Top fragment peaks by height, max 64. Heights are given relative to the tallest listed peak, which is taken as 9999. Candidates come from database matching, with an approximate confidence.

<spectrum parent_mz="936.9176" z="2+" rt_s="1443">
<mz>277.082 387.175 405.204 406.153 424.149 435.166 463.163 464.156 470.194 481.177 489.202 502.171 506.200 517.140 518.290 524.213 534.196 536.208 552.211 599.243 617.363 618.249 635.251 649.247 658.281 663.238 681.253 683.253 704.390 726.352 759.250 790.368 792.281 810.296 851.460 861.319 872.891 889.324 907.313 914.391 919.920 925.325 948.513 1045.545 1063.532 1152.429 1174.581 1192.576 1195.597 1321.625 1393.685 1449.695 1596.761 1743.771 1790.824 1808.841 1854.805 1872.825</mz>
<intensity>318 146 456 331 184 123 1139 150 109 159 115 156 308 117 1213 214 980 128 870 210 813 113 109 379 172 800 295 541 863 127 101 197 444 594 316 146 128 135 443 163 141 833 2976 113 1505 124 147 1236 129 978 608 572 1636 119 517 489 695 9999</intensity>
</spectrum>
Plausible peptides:
1. EM(ox)FGAEEDPFSVLTER - 99%
Chemical formula: C81H121N19O30S | Explained intensity: 82% | Backbone bonds with an ion: 13 of 15 | Precursor neutral mass: 1871.821 Da | Order not fixed by the main ion series: T14-R16
Annotated peaks:
405.204,y3 +TER
518.290,y4 +L
617.363,y5 +V
704.390,y6 +S
851.460,y7 +F
948.513,y8 +P
1063.532,y9 +D
1192.576,y10 +E
1321.625,y11 +E
1449.695,y13 +GA
1596.761,y14 +F
1743.771,y15 +M(ox)
277.082,b2 +EM(ox)
424.149,b3 +F
481.177,b4 +G
552.211,b5 +A
681.253,b6 +E
810.296,b7 +E
925.325,b8 +D
1045.545,y9-H2O
1174.581,y10-H2O
790.368,y14-NH3²⁺
463.163,b4-H2O
534.196,b5-H2O
663.238,b6-H2O
792.281,b7-H2O
861.319,b8-CH4SO
907.313,b8-H2O
524.213,a5
1872.825,prec

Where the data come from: Proteins were cut into peptides with trypsin. Tandem mass spectra were obtained on timsTOF Pro.